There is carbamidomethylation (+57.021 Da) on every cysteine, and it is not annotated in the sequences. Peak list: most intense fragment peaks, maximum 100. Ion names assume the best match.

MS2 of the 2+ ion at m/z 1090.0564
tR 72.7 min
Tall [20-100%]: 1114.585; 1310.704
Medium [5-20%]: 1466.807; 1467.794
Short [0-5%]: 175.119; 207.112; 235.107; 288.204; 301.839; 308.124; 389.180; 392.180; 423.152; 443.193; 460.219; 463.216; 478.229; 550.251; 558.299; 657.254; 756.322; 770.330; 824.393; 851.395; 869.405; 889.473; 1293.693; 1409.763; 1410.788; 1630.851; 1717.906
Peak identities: y1 (175.12); y2 (288.20); y8 (889.47); y10 (1114.59); y12 (1310.70); y13 (1409.76); y14 (1466.81); b2 (235.11); b4 (463.22); b5 (550.25); b7 (770.33); b8 (869.41); y12-NH3 (1293.69); b8-H2O (851.40); a2 (207.11); internal SYG (308.12); internal YLD (392.18); internal DSYG (423.15)
ID: AYLDSYGVPVPQGSTLNELR, 99%
Modifications: none
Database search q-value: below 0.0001
Protein: MSC1 protein (SMACR_07332, A0A8S8ZCX6)
Protein positions: 462-481
Species: Sordaria macrospora

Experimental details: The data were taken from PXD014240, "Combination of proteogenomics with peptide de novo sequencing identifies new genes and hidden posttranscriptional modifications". The analysed material came from Sordaria macrospora. Conditions of this sample: strain: R19027 (wild type); genotype: wild type; genome: PRJNA391581; material: mycelium; time: 7 days; medium: BMM liquid medium; method: trypsin digestion, pH 8. enzyme=trypsin.